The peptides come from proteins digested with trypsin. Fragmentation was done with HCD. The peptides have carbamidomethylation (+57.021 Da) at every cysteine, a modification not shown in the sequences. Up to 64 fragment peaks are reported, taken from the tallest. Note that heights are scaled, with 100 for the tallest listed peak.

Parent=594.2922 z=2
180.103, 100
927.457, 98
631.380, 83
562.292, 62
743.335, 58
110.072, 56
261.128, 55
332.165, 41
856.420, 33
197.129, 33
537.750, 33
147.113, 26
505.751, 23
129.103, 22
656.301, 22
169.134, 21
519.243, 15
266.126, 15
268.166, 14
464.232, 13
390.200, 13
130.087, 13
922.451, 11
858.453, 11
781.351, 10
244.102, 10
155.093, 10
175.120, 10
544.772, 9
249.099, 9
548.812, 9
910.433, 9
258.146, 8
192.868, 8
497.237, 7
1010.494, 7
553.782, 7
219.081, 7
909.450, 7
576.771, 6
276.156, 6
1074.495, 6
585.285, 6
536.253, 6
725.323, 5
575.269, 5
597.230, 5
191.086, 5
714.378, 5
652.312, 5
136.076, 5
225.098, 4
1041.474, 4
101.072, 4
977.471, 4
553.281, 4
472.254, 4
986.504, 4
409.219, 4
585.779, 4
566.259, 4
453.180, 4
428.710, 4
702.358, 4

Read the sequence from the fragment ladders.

Neutral precursor mass: 1186.570 Da, from m/z 594.2922 at charge 2+.

y fragments, read from the C-terminus, starting with one water and one proton (19.018):
y1 147.113: +128.095 = K
y2 276.156: +129.043 = E
y3 390.200: +114.044 = N
y4 519.243: +129.043 = E
y5 656.301: +137.058 = H
y6 743.335: +87.034 = S
y7 856.420: +113.085 = L/I
y8 927.457: +71.037 = A
y9 1074.495: +147.038 = M(+15.99)
Interval from the last y ion to the full peptide (MH+): 113.08 = L/I

b series, N-terminal end first, starting from the mass of a proton (1.007):
b2 261.128: +260.121 = perhaps L/I + M(+15.99), or P + Y (order unknown)
b3 332.165: +71.037 = A
b ion 1041.474: +709.309 = unidentified residues
Beyond the last b ion, up to the whole peptide (MH+, less water): 128.09 = K

The peptide that matches is LM[Oxidation]ALSHENEK, with a calculated mass of 1186.565 Da. Note that the steps do not separate L from I.

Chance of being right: 99%
Interpreted peaks: y1 at 147.113, y2 at 276.156, y3 at 390.200, y4 at 519.243, y5 at 656.301, y6 at 743.335, y7 at 856.420, y7^2 at 428.710, y8 at 927.457, y8^2 at 464.232, y9 at 1074.495, y9^2 at 537.750, b2 at 261.128, b3 at 332.165, b9 at 1041.474, y1-18 at 129.103, y1-17 at 130.087, y2-18 at 258.146, y6-18 at 725.323, y8-18 at 909.450, y8-17 at 910.433, y9-64 at 1010.494, y9-64^2 at 505.751, b2-64 at 197.129, b3-64 at 268.166, b9-64 at 977.471, prec-64^2 at 562.292, prec-18^2 at 585.285, prec-17^2 at 585.779, int(M[Oxidation]A-28) at 191.086, int(M[Oxidation]A) at 219.081, int(SH) at 225.098, int(ALSH) at 409.219, H immonium at 110.072